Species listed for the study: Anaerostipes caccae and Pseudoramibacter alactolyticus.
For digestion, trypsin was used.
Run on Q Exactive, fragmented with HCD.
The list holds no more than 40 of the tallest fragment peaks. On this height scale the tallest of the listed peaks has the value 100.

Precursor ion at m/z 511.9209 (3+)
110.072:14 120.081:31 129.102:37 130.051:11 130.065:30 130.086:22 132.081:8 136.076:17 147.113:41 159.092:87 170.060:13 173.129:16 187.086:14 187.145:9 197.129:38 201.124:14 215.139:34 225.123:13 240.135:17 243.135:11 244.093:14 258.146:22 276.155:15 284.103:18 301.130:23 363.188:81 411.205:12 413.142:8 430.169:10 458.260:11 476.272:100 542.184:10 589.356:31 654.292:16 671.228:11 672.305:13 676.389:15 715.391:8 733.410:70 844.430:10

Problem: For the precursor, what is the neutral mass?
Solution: In daltons, 1532.741, from (m/z − 1.00728) × 3.

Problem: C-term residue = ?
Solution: K (lysine).

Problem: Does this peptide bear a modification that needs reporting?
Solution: No, none.

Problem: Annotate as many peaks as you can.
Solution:
129.102: y(1)-H2O
130.086: y(1)-NH3
147.113: y(1)
159.092: imm W
173.129: internal-SI-CO
201.124: internal-SI
215.139: a(2)
225.123: b(2)-H2O
243.135: b(2)
244.093: internal-NE
258.146: y(2)-H2O
276.155: y(2)
301.130: internal-WN
363.188: y(3)
411.205: b(3)-H2O
430.169: internal-WNE
458.260: y(4)-H2O
476.272: y(4)
589.356: y(5)
654.292: b(5)-H2O
672.305: b(5)
676.389: y(6)
733.410: y(7)

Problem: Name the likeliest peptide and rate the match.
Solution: ELWNEEGSILSEK 99%

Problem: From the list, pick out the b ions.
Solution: b2 and b5.

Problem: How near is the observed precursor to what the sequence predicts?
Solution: The m/z calculates to 511.9192, so the error is +3.3 ppm.

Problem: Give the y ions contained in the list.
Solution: y1, y2, y3, y4, y5, y6 and y7.

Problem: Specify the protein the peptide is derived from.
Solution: Electron transfer flavoprotein small subunit (ANACAC_01351, B0MCQ9, Anaerostipes caccae), residues 263 to 275.